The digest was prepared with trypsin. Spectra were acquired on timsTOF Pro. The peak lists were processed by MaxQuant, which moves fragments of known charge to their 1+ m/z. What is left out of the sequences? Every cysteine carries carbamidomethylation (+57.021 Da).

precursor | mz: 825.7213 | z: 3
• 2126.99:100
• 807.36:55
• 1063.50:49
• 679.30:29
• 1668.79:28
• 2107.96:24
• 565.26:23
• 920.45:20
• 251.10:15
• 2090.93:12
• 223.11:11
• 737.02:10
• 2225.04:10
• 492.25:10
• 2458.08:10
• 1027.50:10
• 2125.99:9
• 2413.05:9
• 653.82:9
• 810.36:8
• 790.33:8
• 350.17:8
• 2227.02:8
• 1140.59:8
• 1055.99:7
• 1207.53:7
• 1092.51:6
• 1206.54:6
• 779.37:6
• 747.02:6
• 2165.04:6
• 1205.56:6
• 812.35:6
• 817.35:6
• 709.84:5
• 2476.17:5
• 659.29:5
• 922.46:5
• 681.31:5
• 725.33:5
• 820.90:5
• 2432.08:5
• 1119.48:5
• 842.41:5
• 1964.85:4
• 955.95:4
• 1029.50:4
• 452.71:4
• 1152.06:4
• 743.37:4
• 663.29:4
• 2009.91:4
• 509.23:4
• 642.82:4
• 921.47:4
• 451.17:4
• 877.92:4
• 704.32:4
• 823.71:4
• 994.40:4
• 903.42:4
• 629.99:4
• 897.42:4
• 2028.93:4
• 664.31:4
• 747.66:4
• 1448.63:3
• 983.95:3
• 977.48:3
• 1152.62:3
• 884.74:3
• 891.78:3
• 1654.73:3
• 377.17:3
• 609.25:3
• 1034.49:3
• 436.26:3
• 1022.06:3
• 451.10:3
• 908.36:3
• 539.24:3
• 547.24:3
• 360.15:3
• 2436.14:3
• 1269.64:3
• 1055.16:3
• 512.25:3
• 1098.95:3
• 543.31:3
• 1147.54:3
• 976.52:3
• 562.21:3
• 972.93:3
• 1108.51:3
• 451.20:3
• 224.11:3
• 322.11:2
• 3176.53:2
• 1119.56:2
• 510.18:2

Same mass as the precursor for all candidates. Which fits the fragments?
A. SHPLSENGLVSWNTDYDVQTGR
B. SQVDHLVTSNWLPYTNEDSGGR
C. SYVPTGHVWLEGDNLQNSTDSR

The answer is C, SYVPTGHVWLEGDNLQNSTDSR. Matched b and y ion counts: 0 for A, 1 for B and 18 for C.

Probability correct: 99%
Ions assigned:
y(7) 807.36
y(19)(2+) 1063.50
y(6) 679.30
b(15) 1668.79
y(19)-H2O 2107.96
y(5) 565.26
y(8) 920.45
b(2) 251.10
a(2) 223.11
y(20) 2225.04
b(9) 1027.50
y(19) 2125.99
y(7)-NH3 790.33
b(3) 350.17
b(10) 1140.59
y(11) 1206.54
y(12)-H2O(2+) 659.29
b(17)(2+) 955.95
y(9)-NH3(2+) 509.23
y(8)-NH3 903.42
y(18) 2028.93
y(3) 377.17
y(9) 1034.49
y(5)-H2O 547.24
y(3)-NH3 360.15
b(11) 1269.64